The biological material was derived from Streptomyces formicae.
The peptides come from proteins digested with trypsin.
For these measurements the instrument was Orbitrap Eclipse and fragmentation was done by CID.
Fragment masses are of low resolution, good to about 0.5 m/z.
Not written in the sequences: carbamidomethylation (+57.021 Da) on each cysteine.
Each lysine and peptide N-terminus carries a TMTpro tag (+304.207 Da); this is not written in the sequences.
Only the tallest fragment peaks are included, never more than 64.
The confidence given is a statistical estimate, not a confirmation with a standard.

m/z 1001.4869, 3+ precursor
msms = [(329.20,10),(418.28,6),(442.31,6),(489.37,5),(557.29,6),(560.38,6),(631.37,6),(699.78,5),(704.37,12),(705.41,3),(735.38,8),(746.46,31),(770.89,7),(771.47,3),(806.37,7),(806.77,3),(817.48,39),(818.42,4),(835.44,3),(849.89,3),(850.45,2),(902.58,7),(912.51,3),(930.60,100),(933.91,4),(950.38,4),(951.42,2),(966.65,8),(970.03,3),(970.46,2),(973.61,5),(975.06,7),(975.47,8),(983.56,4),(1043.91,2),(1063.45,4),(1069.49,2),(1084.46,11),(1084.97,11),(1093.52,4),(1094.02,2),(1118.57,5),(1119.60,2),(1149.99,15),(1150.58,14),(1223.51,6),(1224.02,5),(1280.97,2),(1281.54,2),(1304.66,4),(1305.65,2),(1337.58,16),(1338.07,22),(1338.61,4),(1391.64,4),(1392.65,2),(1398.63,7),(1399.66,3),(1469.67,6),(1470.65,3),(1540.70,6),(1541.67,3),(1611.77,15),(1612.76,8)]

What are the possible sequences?
  CLEQYADDVAAASWDSVIFDLPGR | 99%

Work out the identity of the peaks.
m/z 817.48: y7
m/z 1338.07: b21^2+
m/z 1149.99: b18^2+
m/z 1611.77: b12
m/z 704.37: y6
m/z 1084.46: y20^2+ or b17-18^2+
m/z 329.20: y3
m/z 1612.76: b12 isotope
m/z 1398.63: b9
m/z 806.37: b12^2+
m/z 442.31: y4
m/z 1469.67: b10
m/z 1540.70: b11
m/z 557.29: y5
m/z 1118.57: y10
m/z 1391.64: y12
m/z 933.91: b14-18^2+
m/z 1093.52: b17^2+
m/z 1304.66: y11
m/z 1541.67: b11 isotope
m/z 1470.65: b10 isotope
m/z 849.89: b13^2+
m/z 1399.66: b9 isotope
m/z 835.44: b4
m/z 705.41: y6 isotope
m/z 1281.54: b8-18
m/z 1305.65: y11 isotope
m/z 1392.65: y12 isotope
m/z 1119.60: y10 isotope
m/z 970.46: a5
m/z 1069.49: b6